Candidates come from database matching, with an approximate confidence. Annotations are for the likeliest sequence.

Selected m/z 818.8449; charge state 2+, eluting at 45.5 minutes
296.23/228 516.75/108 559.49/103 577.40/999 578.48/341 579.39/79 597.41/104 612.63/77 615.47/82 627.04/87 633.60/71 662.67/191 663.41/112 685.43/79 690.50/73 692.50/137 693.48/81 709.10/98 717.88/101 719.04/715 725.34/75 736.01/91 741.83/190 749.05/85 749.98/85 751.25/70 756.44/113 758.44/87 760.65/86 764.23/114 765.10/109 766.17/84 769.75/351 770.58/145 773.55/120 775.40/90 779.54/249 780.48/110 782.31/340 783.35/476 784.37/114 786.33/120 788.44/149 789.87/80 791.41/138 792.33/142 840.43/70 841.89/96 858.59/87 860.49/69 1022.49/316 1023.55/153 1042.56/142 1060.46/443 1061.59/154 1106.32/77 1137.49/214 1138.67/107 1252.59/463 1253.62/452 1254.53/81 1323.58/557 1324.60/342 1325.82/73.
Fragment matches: 577.40 [y5]; 692.50 [y6]; 779.54 [y7]; 1022.49 [y8]; 1137.49 [y9]; 1252.59 [y10]; 627.04 [y10++]; 1323.58 [y11]; 719.04 [y12++]; 769.75 [y13++]; 615.47 [b6]; 1060.46 [b9]; 296.23 [b3-H2O]; 597.41 [b6-H2O]; 840.43 [b7-H2O]; 1042.56 [b9-H2O]; 578.48 [y5 13C]; 693.48 [y6 13C]; 780.48 [y7 13C]; 1023.55 [y8 13C]; 1061.59 [b9 13C]; 1138.67 [y9 13C]; 1253.62 [y10 13C]; 1324.60 [y11 13C]
Likeliest peptide: VTIADDY[Phospho]SDPFDAK
Certainty: 99%
Modifications: phosphorylation on Y7
Elemental formula: C69H102N15O29P
Precursor mass error: +2.9 ppm
Backbone bonds with an ion: 9 of 13
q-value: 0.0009
Organism: Homo sapiens

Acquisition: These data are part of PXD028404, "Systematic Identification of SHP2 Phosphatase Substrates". The sample was obtained from Homo sapiens. The study identifies direct substrates of the tyrosine phosphatase SHP2 (PTPN11) by combining three phosphoproteomic experiments in SHP2-knockout HEK293 cells re-expressing wild-type or substrate-trapping (C459S/D425A) SHP2 after EGF stimulation. The experiments are pull-down of the trapping mutant complex, global phosphotyrosine profiling, and an in vitro dephosphorylation assay of vanadate-released trapped substrates. DOK1 pull-downs were used for validation. EGF-stimulated HEK293 cells; tryptic digestion; phosphopeptides enriched by PolyMAC after immunoprecipitation, or by PT66 pY antibody plus PolyMAC for global analysis; LC-MS/MS on LTQ Orbitrap Velos; Proteome Discoverer 2.2. Enzyme used for proteolysis: trypsin. The fragmentation method was CID, and the measurements were made on LTQ Orbitrap Velos. Fragment tolerance: 0.5 m/z.